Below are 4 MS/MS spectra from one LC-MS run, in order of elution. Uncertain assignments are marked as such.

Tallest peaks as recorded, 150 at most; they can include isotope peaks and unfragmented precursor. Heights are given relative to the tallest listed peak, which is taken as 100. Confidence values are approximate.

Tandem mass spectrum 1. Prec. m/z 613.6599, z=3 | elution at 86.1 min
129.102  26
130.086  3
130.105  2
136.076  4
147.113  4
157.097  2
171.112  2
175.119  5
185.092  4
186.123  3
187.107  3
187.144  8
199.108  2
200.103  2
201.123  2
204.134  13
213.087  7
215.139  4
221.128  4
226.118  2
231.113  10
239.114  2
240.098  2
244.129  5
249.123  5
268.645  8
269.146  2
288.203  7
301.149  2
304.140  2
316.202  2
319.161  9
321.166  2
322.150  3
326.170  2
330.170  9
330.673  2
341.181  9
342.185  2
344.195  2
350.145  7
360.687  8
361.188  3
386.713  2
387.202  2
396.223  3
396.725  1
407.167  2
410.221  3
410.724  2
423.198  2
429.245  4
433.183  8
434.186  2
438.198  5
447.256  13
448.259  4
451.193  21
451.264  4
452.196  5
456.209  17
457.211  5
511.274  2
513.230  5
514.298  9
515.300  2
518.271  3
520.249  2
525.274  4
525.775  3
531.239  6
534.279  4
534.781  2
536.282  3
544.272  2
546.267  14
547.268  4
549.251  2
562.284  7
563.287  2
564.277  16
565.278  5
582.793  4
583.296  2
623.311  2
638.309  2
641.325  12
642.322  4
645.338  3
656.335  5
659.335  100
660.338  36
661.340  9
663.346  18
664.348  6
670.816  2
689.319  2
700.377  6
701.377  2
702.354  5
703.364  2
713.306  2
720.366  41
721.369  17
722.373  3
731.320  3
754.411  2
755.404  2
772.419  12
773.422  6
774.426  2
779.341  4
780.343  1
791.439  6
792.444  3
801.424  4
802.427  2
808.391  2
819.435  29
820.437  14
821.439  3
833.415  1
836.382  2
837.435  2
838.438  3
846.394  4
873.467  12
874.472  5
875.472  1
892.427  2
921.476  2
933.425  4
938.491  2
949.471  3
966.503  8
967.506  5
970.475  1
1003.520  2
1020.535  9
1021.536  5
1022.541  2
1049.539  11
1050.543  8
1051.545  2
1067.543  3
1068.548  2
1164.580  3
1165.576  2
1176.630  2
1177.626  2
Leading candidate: none found

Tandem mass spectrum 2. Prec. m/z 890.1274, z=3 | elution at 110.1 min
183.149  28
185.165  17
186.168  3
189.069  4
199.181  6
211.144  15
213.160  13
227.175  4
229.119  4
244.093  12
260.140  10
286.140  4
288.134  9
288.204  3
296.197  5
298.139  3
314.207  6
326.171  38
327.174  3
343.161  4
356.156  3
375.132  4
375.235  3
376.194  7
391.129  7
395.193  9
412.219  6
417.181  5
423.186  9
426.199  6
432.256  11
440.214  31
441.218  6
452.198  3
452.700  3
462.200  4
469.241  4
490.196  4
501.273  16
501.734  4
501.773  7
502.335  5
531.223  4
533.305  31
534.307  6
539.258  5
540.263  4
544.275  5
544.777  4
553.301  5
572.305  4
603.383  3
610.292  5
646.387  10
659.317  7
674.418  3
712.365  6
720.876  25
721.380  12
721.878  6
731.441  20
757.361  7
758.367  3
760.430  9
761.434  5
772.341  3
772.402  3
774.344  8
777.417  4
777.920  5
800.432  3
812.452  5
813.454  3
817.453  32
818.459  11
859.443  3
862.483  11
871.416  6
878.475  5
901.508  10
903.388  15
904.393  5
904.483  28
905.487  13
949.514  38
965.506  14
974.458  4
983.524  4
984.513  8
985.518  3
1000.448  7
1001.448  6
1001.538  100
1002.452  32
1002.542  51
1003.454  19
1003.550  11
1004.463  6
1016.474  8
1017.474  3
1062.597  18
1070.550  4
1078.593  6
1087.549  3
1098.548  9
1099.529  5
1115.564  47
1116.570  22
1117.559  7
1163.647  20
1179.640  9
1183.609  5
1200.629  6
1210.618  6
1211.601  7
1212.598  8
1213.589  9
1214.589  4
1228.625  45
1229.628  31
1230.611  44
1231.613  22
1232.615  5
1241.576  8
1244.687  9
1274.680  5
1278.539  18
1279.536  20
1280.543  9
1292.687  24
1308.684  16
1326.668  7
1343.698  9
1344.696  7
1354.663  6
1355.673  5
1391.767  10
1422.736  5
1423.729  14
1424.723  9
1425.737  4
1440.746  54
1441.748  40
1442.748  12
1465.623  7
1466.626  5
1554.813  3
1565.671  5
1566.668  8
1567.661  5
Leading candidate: unidentified

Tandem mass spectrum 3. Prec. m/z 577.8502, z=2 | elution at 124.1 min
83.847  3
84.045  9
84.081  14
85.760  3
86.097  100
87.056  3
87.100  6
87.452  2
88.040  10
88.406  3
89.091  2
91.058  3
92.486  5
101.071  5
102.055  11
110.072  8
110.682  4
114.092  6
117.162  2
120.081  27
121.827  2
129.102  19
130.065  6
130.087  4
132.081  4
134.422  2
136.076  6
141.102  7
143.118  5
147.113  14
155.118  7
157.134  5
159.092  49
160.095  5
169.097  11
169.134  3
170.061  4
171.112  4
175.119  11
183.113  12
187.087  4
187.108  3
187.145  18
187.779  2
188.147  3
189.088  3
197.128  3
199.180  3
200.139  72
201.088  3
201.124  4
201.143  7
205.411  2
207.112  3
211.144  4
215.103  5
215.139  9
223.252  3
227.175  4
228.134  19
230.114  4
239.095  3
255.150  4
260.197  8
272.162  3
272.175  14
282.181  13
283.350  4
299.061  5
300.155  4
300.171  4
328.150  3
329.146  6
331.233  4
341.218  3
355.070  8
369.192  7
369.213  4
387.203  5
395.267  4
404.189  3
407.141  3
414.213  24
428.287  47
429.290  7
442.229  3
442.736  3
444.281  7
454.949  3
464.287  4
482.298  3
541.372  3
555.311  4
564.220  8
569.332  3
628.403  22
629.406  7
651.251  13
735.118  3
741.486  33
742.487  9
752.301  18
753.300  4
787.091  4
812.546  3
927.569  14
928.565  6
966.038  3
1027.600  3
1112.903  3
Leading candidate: unidentified
Several fragments fit a peptide of similar m/z: VDNILIEAITSC[Carbamidomethyl]NDR, 3+, precursor 578.29. Ions: 175.119 -> y1 | 215.103 -> b2 | 329.146 -> b3 | 404.189 -> y3 | 442.229 -> b4 | 555.311 -> b5 | 564.220 -> y4 | 651.251 -> y5 | 752.301 -> y6

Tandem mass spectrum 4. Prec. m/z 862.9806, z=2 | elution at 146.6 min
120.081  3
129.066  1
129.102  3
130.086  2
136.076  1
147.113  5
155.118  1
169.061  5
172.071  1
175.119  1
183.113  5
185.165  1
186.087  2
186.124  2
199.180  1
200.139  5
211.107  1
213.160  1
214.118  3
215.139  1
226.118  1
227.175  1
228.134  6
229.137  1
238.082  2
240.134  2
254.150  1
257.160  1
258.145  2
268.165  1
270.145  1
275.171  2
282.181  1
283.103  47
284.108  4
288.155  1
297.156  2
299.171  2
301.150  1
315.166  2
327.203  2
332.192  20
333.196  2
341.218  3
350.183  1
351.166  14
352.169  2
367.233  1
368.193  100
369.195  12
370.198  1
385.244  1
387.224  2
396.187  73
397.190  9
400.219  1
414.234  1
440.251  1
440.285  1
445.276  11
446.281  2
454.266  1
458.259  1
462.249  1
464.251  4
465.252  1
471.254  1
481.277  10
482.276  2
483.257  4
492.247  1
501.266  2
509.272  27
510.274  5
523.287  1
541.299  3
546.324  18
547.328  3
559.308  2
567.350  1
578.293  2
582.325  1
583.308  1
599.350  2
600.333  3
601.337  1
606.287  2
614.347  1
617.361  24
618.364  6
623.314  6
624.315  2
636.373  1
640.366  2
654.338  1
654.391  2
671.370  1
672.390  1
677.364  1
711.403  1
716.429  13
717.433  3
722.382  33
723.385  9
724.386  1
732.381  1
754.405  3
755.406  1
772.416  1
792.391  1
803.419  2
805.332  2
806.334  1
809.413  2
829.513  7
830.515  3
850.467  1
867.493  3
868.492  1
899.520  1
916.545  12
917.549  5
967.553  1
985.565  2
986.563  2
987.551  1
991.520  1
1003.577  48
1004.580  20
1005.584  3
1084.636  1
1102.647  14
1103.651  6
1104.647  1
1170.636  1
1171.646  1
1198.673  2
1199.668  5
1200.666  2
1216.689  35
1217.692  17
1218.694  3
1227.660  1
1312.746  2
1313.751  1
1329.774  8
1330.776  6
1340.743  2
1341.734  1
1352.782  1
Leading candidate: unassigned

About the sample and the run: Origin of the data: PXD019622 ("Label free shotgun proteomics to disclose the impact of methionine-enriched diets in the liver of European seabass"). This sample is of Dicentrarchus labrax origin. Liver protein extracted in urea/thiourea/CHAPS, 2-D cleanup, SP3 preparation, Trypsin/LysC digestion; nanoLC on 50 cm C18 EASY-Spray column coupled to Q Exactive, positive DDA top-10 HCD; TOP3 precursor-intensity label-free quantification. The sample: material: liver; time: 85 days of feeding. Proteins were cut into peptides with trypsin. Spectrometer: Q Exactive.